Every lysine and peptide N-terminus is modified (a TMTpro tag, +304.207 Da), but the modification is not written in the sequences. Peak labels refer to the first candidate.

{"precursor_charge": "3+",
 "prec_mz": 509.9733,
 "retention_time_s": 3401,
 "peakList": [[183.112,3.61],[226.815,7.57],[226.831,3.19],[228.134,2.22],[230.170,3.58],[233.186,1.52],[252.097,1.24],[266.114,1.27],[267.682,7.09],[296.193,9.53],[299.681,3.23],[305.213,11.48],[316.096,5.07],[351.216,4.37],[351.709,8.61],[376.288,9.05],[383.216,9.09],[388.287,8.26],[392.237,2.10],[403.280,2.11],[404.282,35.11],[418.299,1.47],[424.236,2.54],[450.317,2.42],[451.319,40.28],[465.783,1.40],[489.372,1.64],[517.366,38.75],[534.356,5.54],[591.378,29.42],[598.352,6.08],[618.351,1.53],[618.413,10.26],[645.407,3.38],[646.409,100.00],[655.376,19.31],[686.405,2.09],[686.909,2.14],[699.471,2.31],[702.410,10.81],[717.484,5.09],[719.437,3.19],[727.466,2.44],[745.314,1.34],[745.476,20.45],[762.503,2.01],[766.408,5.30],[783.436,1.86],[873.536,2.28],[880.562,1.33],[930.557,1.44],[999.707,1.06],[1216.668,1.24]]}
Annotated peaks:
m/z 646.409: b3
m/z 451.319: y1
m/z 517.366: b2
m/z 404.282: b1
m/z 591.378: y3-CH4SO
m/z 745.476: b4
m/z 655.376: y3
m/z 305.213: cleaved tag
m/z 618.413: a3
m/z 376.288: a1
m/z 267.682: y2-CH4SO++
m/z 598.352: y2
m/z 534.356: y2-CH4SO
m/z 766.408: y4-NH3
m/z 717.484: a4
m/z 299.681: y2++
m/z 719.437: y4-CH4SO
m/z 727.466: b4-H2O
m/z 873.536: b5
m/z 228.134: internal-VQ
m/z 783.436: y4
m/z 489.372: a2
m/z 930.557: b6
Proposed peptide: VLEVQGM[+15.9949]K, confident
Molecular formula: C55[13C]14H120N12[15N]4O19S; Calculated mass: 1526.8987 Da; Error: -0.4 ppm; Intensity explained: 77%; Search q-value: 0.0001

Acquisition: Digest: trypsin. Mass spectrometer: Orbitrap Fusion Lumos.